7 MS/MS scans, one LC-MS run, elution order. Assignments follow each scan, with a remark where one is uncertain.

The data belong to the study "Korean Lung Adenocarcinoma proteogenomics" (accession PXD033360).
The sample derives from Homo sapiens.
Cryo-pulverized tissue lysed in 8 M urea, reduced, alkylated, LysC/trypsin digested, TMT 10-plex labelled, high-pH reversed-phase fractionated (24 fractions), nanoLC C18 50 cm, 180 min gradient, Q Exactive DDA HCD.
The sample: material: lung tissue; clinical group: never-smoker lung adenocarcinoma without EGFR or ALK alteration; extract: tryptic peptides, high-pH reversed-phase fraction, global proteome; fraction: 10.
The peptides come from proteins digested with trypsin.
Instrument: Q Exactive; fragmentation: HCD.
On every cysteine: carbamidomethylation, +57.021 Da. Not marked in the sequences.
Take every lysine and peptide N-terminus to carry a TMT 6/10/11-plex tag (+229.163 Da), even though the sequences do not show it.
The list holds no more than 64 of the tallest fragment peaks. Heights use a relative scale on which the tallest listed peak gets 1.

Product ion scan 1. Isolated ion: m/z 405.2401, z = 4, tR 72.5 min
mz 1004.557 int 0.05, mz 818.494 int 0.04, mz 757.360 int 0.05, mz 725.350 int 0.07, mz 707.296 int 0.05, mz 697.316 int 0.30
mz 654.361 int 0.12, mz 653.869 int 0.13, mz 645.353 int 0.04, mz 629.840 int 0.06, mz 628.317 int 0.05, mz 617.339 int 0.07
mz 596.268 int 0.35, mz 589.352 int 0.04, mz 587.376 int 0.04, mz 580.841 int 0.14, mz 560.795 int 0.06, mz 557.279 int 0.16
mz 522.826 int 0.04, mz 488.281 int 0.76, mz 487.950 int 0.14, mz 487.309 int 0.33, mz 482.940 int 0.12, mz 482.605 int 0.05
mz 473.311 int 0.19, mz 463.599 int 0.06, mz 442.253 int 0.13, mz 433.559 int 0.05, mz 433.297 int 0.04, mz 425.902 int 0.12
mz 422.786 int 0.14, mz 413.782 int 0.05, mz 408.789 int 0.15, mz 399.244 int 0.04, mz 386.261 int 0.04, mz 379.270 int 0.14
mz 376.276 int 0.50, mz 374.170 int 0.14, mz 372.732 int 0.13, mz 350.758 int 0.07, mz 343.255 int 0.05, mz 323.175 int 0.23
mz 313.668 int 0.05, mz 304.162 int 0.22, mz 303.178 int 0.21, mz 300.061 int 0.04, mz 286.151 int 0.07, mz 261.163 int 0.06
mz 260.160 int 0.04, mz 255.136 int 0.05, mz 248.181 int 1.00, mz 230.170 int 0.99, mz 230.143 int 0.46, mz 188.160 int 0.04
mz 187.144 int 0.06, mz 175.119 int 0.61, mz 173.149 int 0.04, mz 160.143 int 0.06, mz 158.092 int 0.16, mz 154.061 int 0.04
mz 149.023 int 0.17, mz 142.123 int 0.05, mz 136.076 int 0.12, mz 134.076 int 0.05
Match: IKGSEADRQR
How sure: 0.99
Chemical formula: C62[13C]8H122N20[15N]2O21 | Error: -3.1 ppm | Cleavages seen: 9 of 9 | Residues the ladder does not order: none
Interpreted peaks:
- 158.092: y1-NH3
- 175.119: y1
- 230.143: y3^2+
- 230.170: whole tag
- 286.151: y2-NH3
- 303.178: y2
- 323.175: y5^2+
- 343.255: b1
- 350.758: b2^2+
- 379.270: b3^2+
- 413.782: b4-H2O^2+
- 422.786: b4^2+
- 425.902: y9^3+
- 442.253: y3-NH3
- 487.309: b5^2+
- 522.826: b6^2+
- 557.279: y4-NH3
- 628.317: y5-NH3
- 629.840: y9-NH3^2+
- 757.360: y6-NH3

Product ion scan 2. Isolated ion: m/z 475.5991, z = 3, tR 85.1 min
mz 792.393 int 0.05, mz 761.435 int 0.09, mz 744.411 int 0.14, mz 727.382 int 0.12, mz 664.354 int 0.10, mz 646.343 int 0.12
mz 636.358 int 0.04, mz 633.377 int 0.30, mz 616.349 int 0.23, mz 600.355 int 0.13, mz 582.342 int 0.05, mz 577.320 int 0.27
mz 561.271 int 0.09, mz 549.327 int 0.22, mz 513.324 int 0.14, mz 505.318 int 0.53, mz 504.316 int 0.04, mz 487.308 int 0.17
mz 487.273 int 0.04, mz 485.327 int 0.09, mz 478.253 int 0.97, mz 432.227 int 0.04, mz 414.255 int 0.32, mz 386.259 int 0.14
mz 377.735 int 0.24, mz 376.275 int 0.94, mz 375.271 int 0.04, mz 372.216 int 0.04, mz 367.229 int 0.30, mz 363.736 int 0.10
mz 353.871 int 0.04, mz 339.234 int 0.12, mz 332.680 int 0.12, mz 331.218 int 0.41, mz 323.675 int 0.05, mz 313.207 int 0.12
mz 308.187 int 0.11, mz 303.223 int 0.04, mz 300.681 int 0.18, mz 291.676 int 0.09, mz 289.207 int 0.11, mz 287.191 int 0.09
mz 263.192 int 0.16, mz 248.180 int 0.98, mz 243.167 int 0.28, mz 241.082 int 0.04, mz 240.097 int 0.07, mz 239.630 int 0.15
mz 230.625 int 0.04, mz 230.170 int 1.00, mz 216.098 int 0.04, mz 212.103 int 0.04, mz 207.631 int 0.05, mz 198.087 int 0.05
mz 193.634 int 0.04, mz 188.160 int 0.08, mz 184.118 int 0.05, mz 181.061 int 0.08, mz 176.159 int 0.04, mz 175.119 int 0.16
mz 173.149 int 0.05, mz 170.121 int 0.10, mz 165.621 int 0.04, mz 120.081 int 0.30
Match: TM[+15.9949]VSQQEK
How sure: 0.99
Chemical formula: C54[13C]8H107N13[15N]2O20S | Error: +0.6 ppm | Cleavages seen: 7 of 7 | Residues the ladder does not order: none
Interpreted peaks:
- 198.087: int(SQ-H2O)
- 216.098: int(SQ)
- 230.170: whole tag
- 303.223: a1
- 308.187: y3-H2O^2+
- 331.218: b1
- 372.216: y4-H2O^2+
- 376.275: y1
- 414.255: b2-CH4SO
- 478.253: b2
- 487.308: y2-H2O
- 505.318: y2
- 513.324: b3-CH4SO
- 549.327: a3
- 577.320: b3
- 600.355: b4-CH4SO
- 616.349: y3-NH3
- 633.377: y3
- 636.358: a4
- 646.343: b4-H2O
- 664.354: b4
- 744.411: y4-NH3
- 761.435: y4

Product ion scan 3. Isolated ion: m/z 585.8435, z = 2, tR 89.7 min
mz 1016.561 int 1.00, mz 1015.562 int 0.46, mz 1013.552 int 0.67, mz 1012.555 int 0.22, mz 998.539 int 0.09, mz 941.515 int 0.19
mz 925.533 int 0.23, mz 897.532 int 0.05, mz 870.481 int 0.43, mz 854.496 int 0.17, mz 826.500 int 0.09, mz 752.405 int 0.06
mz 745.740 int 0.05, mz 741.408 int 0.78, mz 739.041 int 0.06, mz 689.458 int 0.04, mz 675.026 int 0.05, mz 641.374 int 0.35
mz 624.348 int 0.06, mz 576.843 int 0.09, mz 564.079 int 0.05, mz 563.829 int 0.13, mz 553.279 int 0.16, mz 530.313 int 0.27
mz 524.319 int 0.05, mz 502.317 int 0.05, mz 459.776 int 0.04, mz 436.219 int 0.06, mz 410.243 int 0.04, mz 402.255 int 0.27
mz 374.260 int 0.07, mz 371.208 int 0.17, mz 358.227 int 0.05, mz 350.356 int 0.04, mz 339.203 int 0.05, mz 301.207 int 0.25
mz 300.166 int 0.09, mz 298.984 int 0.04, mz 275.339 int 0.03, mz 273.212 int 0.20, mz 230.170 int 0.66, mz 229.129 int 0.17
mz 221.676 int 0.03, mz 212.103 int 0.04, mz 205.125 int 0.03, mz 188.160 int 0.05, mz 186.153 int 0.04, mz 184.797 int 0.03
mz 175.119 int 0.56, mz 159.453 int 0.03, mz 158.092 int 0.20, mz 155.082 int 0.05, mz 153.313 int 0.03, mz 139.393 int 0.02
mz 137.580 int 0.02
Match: ATQGPGLAAR
How sure: 0.99
Chemical formula: C47[13C]4H88N15[15N]O15 | Error: +0.4 ppm | Cleavages seen: 7 of 9 | Residues the ladder does not order: G4-G6
Interpreted peaks:
- 155.082: int(GP)
- 158.092: y1-NH3
- 175.119: y1
- 212.103: int(GPG)
- 229.129: y2-NH3
- 230.170: whole tag
- 273.212: a1
- 300.166: y3-NH3
- 301.207: b1
- 339.203: int(PGLA)
- 374.260: a2
- 402.255: b2
- 410.243: int(PGLAA)
- 502.317: a3
- 530.313: b3
- 576.843: prec-H2O^2+
- 624.348: y7-NH3
- 641.374: y7
- 741.408: b6
- 752.405: y8-NH3
- 826.500: a7
- 854.496: b7
- 870.481: y9
- 897.532: a8
- 925.533: b8

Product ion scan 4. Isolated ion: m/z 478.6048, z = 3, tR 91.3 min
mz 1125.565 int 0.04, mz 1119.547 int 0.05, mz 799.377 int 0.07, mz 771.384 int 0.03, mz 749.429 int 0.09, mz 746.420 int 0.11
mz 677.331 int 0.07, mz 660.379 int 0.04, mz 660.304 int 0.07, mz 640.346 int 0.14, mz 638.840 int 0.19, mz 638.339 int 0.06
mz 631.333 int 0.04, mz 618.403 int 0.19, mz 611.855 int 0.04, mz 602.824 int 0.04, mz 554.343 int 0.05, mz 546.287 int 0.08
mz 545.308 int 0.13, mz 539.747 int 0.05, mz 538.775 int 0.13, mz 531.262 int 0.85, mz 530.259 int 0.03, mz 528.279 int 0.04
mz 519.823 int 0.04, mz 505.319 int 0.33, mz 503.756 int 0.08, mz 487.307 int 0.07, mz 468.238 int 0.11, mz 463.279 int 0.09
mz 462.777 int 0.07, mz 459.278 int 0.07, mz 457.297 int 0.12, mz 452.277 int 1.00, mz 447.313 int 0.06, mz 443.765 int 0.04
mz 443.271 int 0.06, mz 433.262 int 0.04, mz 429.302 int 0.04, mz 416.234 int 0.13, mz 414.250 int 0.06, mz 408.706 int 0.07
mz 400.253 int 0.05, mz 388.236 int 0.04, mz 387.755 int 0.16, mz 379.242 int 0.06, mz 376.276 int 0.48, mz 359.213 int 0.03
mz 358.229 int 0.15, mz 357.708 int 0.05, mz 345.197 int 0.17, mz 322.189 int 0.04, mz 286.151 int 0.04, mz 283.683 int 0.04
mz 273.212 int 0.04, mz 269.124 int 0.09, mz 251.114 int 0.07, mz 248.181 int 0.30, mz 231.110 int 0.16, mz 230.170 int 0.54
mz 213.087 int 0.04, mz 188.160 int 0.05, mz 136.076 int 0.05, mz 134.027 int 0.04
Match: DADERIEK
How sure: 0.99
Chemical formula: C55[13C]8H106N14[15N]2O21 | Error: -0.1 ppm | Cleavages seen: 7 of 7 | Residues the ladder does not order: none
Interpreted peaks:
- 230.170: whole tag
- 286.151: int(ER)
- 345.197: b1
- 376.276: y1
- 379.242: y4-NH3^2+
- 387.755: y4^2+
- 388.236: a2
- 408.706: b5^2+
- 416.234: b2
- 443.271: y5-H2O^2+
- 443.765: y5-NH3^2+
- 452.277: y5^2+
- 487.307: y2-H2O
- 505.319: y2
- 528.279: int(ERIE)
- 531.262: b3
- 545.308: y7^2+
- 618.403: y3
- 660.304: b4
- 799.377: b5-NH3

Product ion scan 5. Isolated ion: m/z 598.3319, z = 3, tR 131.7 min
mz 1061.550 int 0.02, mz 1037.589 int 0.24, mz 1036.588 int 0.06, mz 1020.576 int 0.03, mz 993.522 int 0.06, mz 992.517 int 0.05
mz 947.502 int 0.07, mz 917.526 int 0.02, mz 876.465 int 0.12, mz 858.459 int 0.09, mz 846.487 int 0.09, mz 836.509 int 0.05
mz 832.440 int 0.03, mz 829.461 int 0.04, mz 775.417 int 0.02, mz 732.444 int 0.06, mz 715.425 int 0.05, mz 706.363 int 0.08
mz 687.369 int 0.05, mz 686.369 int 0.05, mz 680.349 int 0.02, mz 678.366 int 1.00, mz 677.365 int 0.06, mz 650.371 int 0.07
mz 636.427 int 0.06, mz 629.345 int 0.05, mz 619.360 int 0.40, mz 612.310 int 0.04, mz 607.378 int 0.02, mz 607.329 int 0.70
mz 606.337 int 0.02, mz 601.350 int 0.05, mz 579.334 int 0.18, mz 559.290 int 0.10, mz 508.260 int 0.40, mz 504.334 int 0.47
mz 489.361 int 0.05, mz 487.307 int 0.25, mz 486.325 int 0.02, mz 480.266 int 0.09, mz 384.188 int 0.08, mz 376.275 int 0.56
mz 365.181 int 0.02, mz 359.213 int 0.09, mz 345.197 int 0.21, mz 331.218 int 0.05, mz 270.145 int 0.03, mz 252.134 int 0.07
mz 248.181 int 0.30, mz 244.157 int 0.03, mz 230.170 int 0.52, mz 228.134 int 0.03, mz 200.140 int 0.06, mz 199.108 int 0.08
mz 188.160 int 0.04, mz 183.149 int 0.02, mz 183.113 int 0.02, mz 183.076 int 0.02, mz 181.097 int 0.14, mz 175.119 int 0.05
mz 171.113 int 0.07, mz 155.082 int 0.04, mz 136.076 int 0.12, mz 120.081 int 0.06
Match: DYVAPTANLDQK
How sure: 0.99
Chemical formula: C74[13C]8H131N17[15N]2O25 | Error: -1.9 ppm | Cleavages seen: 11 of 11 | Residues the ladder does not order: none
Interpreted peaks:
- 136.076: imm Y
- 171.113: int(VA)
- 181.097: int(PT-H2O)
- 199.108: int(PT)
- 200.140: int(NL-CO)
- 228.134: int(NL)
- 230.170: whole tag
- 244.157: y2-NH3^2+
- 252.134: int(APT-H2O)
- 270.145: int(APT)
- 345.197: b1
- 376.275: y1
- 384.188: int(PTAN)
- 480.266: a2
- 486.325: y2-H2O
- 487.307: y2-NH3
- 504.334: y2
- 508.260: b2
- 579.334: a3
- 601.350: y3-H2O
- 607.329: b3
- 619.360: y3
- 650.371: a4
- 678.366: b4
- 715.425: y4-NH3
- 732.444: y4
- 775.417: b5
- 829.461: y5-NH3
- 846.487: y5
- 858.459: b6-H2O
- 876.465: b6
- 917.526: y6
- 947.502: b7
- 1061.550: b8

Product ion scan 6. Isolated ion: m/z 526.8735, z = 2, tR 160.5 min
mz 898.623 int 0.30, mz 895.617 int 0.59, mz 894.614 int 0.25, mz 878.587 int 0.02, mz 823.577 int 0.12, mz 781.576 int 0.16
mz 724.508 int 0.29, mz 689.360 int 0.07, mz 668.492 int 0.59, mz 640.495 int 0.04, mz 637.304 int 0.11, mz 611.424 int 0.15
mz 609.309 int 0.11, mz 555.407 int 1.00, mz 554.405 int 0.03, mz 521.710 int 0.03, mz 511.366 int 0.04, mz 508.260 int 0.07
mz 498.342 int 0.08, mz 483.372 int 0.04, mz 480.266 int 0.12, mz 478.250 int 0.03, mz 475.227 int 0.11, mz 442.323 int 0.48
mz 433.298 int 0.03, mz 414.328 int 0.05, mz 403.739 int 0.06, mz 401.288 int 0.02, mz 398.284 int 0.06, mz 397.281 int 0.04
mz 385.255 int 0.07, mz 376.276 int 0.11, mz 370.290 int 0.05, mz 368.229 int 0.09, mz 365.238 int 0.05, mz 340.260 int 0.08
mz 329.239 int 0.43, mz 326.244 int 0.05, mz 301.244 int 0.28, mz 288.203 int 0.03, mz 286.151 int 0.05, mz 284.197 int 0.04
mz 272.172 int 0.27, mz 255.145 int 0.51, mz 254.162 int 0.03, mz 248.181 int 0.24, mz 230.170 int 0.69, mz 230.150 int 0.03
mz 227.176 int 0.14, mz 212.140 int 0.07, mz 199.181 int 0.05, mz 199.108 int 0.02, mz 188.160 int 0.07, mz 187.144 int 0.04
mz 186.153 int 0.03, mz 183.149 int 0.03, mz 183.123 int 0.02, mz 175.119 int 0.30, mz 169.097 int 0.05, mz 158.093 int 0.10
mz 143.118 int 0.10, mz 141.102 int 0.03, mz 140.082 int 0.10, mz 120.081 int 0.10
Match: VLLLLPR
How sure: 0.65
Other contenders: VILILPR, 0.15; VILLLPR, 0.15
Interpreted peaks for the first candidate:
- 158.093: y1-NH3
- 175.119: y1
- 199.181: int(LL-CO)
- 227.176: int(LL)
- 230.170: whole tag
- 254.162: y2-H2O
- 255.145: y2-NH3
- 272.172: y2
- 301.244: a1
- 329.239: b1
- 340.260: int(LLL)
- 368.229: y3-NH3
- 385.255: y3
- 414.328: a2
- 442.323: b2
- 498.342: y4
- 555.407: b3
- 611.424: y5
- 640.495: a4
- 668.492: b4
- 724.508: y6
- 781.576: b5

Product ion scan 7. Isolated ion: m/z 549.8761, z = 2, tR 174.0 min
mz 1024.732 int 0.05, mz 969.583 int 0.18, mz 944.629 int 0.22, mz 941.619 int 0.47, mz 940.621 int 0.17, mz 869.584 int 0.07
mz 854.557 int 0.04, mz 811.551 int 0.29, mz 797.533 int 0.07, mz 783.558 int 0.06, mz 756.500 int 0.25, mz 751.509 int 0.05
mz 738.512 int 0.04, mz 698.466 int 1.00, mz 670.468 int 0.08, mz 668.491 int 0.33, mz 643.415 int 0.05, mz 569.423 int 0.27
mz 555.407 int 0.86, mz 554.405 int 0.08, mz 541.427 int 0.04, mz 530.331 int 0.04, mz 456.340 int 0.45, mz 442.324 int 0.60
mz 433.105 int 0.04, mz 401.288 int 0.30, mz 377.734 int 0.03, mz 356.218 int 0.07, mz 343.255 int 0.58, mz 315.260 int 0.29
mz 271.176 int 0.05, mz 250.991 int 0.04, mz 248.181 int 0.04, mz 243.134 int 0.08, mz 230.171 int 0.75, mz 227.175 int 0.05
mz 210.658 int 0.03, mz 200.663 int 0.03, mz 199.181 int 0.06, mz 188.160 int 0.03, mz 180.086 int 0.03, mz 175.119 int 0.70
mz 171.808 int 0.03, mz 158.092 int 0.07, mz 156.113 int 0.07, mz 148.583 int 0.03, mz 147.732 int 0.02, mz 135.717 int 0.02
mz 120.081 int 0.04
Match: LLIELIR
How sure: 0.80
Other contenders: LLIELLR, 0.20
Interpreted peaks for the first candidate:
- 158.092: y1-NH3
- 175.119: y1
- 199.181: int(LI-CO)
- 227.175: int(LI)
- 230.171: whole tag
- 243.134: int(IE)
- 271.176: y2-NH3
- 315.260: a1
- 343.255: b1
- 356.218: int(LIE)
- 401.288: y3
- 456.340: b2
- 530.331: y4
- 541.427: a3
- 569.423: b3
- 643.415: y5
- 670.468: a4
- 698.466: b4
- 756.500: y6
- 783.558: a5
- 811.551: b5